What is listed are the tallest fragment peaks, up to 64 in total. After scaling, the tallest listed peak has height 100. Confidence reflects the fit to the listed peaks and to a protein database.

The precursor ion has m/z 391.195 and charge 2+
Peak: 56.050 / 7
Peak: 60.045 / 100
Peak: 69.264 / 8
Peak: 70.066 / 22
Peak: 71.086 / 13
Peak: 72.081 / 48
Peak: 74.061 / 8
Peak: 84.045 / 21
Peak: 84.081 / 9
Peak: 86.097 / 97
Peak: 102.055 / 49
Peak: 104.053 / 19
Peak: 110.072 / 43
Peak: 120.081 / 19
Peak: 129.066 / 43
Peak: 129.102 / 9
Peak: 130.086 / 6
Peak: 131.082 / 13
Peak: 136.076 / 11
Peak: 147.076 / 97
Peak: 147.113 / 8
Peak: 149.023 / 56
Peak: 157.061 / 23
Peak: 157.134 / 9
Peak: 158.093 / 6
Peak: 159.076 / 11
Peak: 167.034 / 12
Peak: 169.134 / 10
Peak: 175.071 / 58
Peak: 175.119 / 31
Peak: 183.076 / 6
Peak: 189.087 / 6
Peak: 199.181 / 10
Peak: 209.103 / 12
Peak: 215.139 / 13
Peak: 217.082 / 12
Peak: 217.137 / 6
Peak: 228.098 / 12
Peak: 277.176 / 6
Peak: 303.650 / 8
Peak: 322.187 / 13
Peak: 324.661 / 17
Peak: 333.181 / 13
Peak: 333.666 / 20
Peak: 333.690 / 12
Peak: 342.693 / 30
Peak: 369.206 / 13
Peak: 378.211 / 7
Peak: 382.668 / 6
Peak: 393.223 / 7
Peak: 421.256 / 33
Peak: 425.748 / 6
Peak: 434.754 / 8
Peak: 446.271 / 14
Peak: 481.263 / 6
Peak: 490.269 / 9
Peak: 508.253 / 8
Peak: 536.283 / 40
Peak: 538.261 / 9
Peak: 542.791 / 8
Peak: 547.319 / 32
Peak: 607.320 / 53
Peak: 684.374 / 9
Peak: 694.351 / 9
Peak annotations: 175.119 = y1, 322.187 = y2, 421.256 = y3, 536.283 = y4, 607.320 = y5, 694.351 = y6, 175.071 = b2, 158.093 = y1-NH3, 157.061 = b2-H2O, 228.098 = b3-H2O, 60.045 = a1, 147.076 = a2, 131.082 = int SA-CO, 159.076 = int SA, 72.081 = imm. V, 120.081 = imm. F
Possible peptides:
- SSADVFR (99%)
Mods: none | Molecular formula: C33H52N10O12 | Backbone bonds with an ion: 6 of 6 | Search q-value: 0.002

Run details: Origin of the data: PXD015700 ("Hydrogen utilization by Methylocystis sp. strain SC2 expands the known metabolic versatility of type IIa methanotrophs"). The sample was sourced from Methylocystis hydrogenophila. Sample details: strain: SC2; material: cells. Protein cleavage by trypsin. Instrument of acquisition: Q Exactive.